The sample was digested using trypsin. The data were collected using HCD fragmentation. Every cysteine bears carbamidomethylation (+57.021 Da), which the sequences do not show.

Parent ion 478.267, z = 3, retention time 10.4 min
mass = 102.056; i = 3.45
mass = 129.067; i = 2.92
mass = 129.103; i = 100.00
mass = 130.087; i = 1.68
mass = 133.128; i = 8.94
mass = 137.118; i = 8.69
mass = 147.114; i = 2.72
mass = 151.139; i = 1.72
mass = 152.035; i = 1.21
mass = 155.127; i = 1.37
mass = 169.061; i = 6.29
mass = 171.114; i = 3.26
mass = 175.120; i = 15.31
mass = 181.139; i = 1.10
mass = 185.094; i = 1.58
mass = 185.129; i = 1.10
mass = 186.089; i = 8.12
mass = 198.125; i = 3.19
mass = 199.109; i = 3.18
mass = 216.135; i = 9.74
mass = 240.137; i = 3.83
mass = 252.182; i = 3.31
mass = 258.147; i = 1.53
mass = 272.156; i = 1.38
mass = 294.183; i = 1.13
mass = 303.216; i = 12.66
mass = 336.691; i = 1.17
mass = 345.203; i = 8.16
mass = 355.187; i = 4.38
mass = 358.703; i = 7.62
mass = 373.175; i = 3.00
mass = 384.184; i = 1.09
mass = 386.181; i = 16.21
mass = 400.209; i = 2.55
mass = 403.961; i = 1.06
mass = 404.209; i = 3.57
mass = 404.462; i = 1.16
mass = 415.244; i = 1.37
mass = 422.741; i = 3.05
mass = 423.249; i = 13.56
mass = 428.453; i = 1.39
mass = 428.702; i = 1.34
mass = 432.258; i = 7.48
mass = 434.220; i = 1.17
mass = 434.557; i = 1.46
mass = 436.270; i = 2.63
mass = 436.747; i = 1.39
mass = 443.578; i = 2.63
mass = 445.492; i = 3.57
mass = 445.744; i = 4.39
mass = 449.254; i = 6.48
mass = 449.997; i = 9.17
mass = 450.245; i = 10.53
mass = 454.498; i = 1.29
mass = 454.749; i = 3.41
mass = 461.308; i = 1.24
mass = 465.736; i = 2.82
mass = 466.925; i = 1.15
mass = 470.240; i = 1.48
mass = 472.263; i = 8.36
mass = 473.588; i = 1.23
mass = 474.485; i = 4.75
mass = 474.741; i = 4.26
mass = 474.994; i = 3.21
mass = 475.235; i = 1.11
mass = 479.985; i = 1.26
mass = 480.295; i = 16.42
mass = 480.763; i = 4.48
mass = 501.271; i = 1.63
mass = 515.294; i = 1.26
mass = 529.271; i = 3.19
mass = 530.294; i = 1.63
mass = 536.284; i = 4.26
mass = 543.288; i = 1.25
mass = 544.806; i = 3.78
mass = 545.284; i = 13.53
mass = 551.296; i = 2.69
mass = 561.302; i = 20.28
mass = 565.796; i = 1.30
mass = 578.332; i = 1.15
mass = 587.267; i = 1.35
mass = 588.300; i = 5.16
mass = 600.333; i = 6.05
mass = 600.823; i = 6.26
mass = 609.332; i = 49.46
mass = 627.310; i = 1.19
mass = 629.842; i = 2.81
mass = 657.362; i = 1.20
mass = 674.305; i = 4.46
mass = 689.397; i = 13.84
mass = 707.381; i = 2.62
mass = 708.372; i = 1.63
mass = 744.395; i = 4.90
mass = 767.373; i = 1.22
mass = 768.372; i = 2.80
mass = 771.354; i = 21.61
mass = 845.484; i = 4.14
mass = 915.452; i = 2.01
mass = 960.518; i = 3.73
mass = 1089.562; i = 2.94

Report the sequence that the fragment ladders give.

The precursor has m/z 478.267 and charge 3+, which gives a neutral mass of 1431.779 Da.

y ions, from the C-terminus, starting at water plus a proton (19.018):
y1 175.120: +156.102 = R
y2 303.216: +128.096 = K
y3 432.258: +129.042 = E
y4 561.302: +129.044 = E
y5 689.397: +128.095 = K
y? 845.484: +156.087 = possibly R, or G + V (order not shown)
y? 960.518: +115.034 = D
y? 1089.562: +129.044 = E
Difference between MH+ and the last y ion: 343.22 = an open gap

In the b series, reading runs from the N-terminus and begins at a proton (1.007):
b2 216.135: +215.128 = possibly K + S (order not shown)
b? 588.300: +372.165 = a gap consistent with W + W
b? 744.395: +156.095 = possibly R, or G + V (order not shown)

From b 216.135, y 1089.562 and the neutral mass: 128.10 = K

The steps fix <gap 215.128>KED<gap 156.095>KEEKR, where a mass stands for residues that they leave open.

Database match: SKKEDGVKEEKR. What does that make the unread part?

SK accounts for the 215.128 gap (calc. 215.127).
GV accounts for the 156.095 gap (calc. 156.090).
Whole peptide: calculated 1431.768 Da, measured 1431.779.

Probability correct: 0.99
Marked peaks: 102.056 -> imm. E; 175.120 -> y1; 198.125 -> b2-18; 199.109 -> b2-17; 216.135 -> b2; 303.216 -> y2; 336.691 -> y5-17^2+; 345.203 -> y5^2+; 373.175 -> int KED; 423.249 -> y7^2+; 432.258 -> y3; 436.747 -> b8^2+; 449.254 -> y11^3+; 472.263 -> precursor-18^3+; 480.763 -> y8^2+; 501.271 -> b9^2+; 536.284 -> y9-18^2+; 543.288 -> y4-18; 545.284 -> y9^2+; 561.302 -> y4; 565.796 -> b10^2+; 588.300 -> b5; 600.333 -> y10-18^2+; 600.823 -> y10-17^2+; 609.332 -> y10^2+; 627.310 -> b6-18; 629.842 -> b11^2+; 689.397 -> y5; 744.395 -> b7; 845.484 -> y7; 960.518 -> y8; 1089.562 -> y9